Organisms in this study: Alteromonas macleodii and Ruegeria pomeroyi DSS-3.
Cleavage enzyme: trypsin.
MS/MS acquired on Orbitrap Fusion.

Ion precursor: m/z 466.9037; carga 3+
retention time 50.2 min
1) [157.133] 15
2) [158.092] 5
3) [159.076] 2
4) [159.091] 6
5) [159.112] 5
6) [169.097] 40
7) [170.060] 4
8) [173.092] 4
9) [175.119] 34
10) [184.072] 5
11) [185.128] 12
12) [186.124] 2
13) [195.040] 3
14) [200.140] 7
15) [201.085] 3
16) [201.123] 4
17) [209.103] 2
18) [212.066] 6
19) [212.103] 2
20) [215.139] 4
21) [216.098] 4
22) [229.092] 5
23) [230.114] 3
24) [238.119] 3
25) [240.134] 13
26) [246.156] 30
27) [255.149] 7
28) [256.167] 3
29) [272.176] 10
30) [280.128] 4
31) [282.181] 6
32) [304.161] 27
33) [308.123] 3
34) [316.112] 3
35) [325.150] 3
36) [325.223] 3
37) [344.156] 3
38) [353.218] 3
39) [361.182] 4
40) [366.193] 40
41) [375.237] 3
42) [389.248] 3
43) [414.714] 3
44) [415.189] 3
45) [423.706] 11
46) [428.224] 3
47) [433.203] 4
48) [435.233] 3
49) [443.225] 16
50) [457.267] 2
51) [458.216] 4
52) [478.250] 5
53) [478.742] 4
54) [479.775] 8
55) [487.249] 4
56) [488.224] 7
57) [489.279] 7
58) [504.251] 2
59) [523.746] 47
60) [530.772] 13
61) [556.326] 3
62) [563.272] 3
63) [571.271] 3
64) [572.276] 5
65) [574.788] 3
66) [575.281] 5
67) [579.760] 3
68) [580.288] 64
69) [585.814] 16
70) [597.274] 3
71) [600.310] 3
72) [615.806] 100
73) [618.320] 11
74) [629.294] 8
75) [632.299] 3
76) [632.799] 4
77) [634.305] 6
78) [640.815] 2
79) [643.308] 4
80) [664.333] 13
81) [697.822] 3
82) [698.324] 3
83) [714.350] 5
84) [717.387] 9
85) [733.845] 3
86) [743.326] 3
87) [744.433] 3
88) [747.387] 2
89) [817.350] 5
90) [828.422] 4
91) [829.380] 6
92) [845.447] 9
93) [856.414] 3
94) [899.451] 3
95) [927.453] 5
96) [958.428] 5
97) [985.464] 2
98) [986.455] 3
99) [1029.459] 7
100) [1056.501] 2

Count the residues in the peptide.
Number of residues: 13.

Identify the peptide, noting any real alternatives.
{"APALAEDAAREER": 0.99}

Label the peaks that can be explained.
mz,ion
157.133,int(AL-CO)
158.092,y1-NH3
169.097,b2
173.092,int(AE-CO)
175.119,y1
185.128,int(AL)
201.085,int(AE)
240.134,b3
256.167,int(ALA)
282.181,int(PAL)
304.161,y2
316.112,int(AED)
325.223,a4
353.218,b4
366.193,y6(2+)
415.189,y3-H2O
423.706,y7(2+)
428.224,int(AARE)
433.203,y3
443.225,y12(3+)
488.224,y8(2+)
523.746,y9(2+)
572.276,y4-NH3
580.288,y10(2+)
615.806,y11(2+)
643.308,y5-NH3
664.333,y12(2+)
714.350,y6-NH3
829.380,y7-NH3
958.428,y8-NH3
1029.459,y9-NH3